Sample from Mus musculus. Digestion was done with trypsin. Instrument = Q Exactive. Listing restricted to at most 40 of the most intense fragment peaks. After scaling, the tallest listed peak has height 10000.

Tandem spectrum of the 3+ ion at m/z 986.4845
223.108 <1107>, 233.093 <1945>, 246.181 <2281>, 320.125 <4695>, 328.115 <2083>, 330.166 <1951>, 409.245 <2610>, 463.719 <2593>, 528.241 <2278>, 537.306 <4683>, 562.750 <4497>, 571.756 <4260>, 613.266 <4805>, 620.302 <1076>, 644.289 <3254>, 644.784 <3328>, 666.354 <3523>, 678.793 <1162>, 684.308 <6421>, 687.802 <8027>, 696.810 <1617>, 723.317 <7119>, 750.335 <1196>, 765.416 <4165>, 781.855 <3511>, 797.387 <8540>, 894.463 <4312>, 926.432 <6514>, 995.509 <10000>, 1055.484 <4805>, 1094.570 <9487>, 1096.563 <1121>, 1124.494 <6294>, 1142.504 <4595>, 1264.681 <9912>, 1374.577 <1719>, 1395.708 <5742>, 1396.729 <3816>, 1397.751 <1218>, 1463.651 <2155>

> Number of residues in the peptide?
27 residues long.

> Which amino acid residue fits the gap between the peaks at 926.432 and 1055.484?
Observed difference: 129.052. Matching residue: glutamate (E). Residue mass: 129.043.

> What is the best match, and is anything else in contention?
M(+15.99)PDGPVALEESYSAVMGIVTEVEQYVK [85%]; else PM(+15.99)DGPVALEESYSAVMGIVTEVEQYVK [10%]
These differ by one swap of neighbours.

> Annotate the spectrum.
246.181: y2+; 409.245: y3+; 537.306: y4+; 666.354: y5+; 765.416: y6+; 894.463: y7+; 995.509: y8+; 1094.570: y9+; 1264.681: y11+; 1395.708: y12+; 613.266: b6+; 684.308: b7+; 797.387: b8+; 926.432: b9+; 1055.484: b10+; 1142.504: b11+; 1463.651: b14+; 620.302: b7-CH4SO+; 1124.494: b11-H2O+; 1374.577: b13-H2O+; 330.166: int(VTE)

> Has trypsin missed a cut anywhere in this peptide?
Zero missed sites.

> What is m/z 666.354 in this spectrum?
The ion y5+ accounts for m/z 666.354: the last 5 residues (EQYVK), charge 1+.

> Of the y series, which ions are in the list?
y2, y3, y4, y5, y6, y7, y8, y9, y11 and y12.